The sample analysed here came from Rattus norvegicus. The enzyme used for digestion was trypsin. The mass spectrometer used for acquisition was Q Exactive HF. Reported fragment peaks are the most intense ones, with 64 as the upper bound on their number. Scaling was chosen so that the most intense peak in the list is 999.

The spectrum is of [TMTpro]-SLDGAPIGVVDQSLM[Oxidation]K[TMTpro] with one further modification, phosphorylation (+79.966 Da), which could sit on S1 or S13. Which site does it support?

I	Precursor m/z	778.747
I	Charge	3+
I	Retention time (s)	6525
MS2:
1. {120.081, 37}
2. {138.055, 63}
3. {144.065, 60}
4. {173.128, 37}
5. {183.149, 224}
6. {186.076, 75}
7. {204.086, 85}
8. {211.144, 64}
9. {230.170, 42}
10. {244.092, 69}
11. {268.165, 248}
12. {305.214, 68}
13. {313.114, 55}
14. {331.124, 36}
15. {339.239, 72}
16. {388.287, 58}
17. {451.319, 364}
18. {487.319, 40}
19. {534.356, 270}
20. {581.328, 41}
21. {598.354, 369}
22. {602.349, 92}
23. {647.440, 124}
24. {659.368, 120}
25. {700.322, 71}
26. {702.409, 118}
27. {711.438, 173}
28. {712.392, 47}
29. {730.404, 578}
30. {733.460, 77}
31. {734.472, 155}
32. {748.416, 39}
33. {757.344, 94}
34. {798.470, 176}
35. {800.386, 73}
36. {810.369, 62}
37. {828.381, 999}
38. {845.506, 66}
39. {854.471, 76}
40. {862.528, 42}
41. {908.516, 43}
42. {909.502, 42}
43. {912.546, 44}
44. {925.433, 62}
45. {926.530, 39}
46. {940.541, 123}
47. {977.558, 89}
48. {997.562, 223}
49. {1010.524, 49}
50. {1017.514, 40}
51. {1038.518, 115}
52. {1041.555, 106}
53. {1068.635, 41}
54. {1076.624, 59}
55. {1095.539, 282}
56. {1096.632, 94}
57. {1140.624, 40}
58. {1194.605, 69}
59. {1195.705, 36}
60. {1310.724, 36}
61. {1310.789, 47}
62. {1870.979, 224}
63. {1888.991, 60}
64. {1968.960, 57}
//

Checked against y4 at 798.470, b5 at 828.381 and b8 at 1095.539: S1 fits, no fit for S13. The residue carrying it is S1: [TMTpro]-S[Phospho]LDGAPIGVVDQSLM[Oxidation]K[TMTpro].

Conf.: 0.99
Matched peaks:
183.149,int. PI-CO
211.144,int. PI
244.092,int. DQ
268.165,int. PIG
305.214,tag ion
313.114,int. DQS-H2O
331.124,int. DQS
451.319,y1
487.319,b2-H3PO4
534.356,y2-CH4SO
581.328,y2-NH3
598.354,y2
602.349,b3-H3PO4
647.440,y3-CH4SO
659.368,b4-H3PO4
700.322,b3
711.438,y3
730.404,b5-H3PO4
734.472,y4-CH4SO
757.344,b4
798.470,y4
800.386,a5
810.369,b5-H2O
828.381,b5
862.528,y5-CH4SO
908.516,y5-H2O
909.502,y5-NH3
925.433,b6
926.530,y5
940.541,b7-H3PO4
977.558,y6-CH4SO
997.562,b8-H3PO4
1010.524,a7
1038.518,b7
1041.555,y6
1076.624,y7-CH4SO
1095.539,b8
1096.632,b9-H3PO4
1140.624,y7
1194.605,b9
1195.705,b10-H3PO4
1310.724,b11-H3PO4